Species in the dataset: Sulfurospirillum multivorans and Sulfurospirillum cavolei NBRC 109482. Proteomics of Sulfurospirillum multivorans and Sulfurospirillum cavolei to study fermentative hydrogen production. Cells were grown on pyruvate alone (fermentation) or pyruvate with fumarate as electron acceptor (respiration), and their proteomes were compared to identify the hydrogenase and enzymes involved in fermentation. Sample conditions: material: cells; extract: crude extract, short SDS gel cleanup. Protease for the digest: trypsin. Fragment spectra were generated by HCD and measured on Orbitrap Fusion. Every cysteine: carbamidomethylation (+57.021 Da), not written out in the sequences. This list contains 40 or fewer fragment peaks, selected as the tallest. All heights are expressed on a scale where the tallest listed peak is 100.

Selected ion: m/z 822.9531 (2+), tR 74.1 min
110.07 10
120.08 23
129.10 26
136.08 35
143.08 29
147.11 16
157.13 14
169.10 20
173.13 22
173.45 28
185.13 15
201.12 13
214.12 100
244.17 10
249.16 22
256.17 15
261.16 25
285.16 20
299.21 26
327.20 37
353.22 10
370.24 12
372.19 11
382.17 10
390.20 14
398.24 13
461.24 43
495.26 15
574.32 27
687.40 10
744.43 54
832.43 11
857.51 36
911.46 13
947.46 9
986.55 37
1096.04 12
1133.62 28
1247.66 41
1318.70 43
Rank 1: AAALANFELGLLAENK (prob. 99%)
Modified residues: none | Mass error: +2.1 ppm | Intensity explained: 74% | Backbone bonds with an ion: 14 of 15 | Protein match: Aspartate ammonia-lyase (aspA2, A0AA86E0R0) | Protein positions: 55-70 | Organism: Sulfurospirillum multivorans | Observed mass: 1643.892 Da | Order taken from the database: none
Fragment assignments: Imm-F 120.08 | y1-H2O 129.10 | b2 143.08 | y1 147.11 | internal AL-CO 157.13 | internal AL 185.13 | b3 214.12 | internal AAL 256.17 | y2 261.16 | a4 299.21 | b4 327.20 | a5 370.24 | y3-H2O 372.19 | y3 390.20 | b5 398.24 | y4 461.24 | b6-NH3 495.26 | y5 574.32 | y6 687.40 | y7 744.43 | y8 857.51 | y9 986.55 | y10 1133.62 | y11 1247.66 | y12 1318.70